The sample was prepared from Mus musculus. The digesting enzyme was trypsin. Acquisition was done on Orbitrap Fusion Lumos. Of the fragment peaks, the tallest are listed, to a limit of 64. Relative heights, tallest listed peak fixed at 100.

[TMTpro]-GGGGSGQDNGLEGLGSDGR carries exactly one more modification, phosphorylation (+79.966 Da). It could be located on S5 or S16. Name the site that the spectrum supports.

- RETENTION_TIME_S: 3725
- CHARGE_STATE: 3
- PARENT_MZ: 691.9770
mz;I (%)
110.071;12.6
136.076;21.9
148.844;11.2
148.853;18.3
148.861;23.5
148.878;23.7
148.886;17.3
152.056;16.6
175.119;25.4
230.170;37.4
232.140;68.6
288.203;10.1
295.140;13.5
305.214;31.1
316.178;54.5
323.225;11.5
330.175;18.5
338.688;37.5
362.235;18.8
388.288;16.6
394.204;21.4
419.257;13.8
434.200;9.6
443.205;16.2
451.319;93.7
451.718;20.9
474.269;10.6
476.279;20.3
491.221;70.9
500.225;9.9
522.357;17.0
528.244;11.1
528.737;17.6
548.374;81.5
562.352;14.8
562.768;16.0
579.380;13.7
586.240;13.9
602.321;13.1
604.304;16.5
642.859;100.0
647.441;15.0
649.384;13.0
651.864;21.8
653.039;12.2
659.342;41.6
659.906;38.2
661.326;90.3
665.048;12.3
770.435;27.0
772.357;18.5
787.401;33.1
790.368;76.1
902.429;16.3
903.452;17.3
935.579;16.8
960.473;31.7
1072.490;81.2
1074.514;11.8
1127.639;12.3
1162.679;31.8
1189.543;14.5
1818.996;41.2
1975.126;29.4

On the basis of y5 at 491.221, y7 at 661.326 and y8 at 790.368, the site that fits is S5, not S16. The modification is assigned to S5: [TMTpro]-GGGGS[Phospho]GQDNGLEGLGSDGR.

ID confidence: almost certain, 99%
Annotation:
661.326 y7
790.368 y8
491.221 y5
232.140 y2
659.342 b6-H3PO4
787.401 b7-H3PO4
960.473 y10
305.214 whole tag
175.119 y1
476.279 b3
362.235 b1
772.357 y8-H2O
903.452 y9
604.304 y6
902.429 b8-H3PO4
1189.543 y12
419.257 b2
602.321 b5-H3PO4
1074.514 y11
434.200 y4